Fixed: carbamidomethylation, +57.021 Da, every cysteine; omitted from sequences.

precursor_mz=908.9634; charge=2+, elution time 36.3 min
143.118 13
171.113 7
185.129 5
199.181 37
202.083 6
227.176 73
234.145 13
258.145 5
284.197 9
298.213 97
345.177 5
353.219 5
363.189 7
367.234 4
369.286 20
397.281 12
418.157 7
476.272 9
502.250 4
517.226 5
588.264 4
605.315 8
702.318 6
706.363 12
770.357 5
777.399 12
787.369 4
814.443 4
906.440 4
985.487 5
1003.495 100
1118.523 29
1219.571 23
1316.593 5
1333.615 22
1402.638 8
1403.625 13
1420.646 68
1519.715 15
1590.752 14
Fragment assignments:
- int(AV-28), 143.12
- int(AV), 171.11
- int(LA), 185.13
- a2, 199.18
- int(SN), 202.08
- b2, 227.18
- y2, 234.15
- int(AVS), 258.15
- int(LAV), 284.20
- b3, 298.21
- y3-18, 345.18
- y3, 363.19
- a4, 369.29
- b4, 397.28
- int(SNTD), 418.16
- y4, 476.27
- y9^2, 502.25
- y5, 605.32
- y13-17^2, 702.32
- y6, 706.36
- y7, 777.40
- y15-17^2, 787.37
- y8, 906.44
- y9-18, 985.49
- y9, 1003.50
- y10, 1118.52
- y11, 1219.57
- y12-17, 1316.59
- y12, 1333.62
- y13-18, 1402.64
- y13-17, 1403.63
- y13, 1420.65
- y14, 1519.72
- y15, 1590.75
Likeliest peptide: ILAVSNTDPEATELESK, 0.99
Matched intensity: 96%
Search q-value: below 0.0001
From protein: Phosphoribosylformylglycinamidine cyclo-ligase (purM, Q7N3F7)
Location: 200-216

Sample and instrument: The sample was obtained from Photorhabdus laumondii. Proteolytic enzyme: trypsin. The instrument in this experiment was Q Exactive.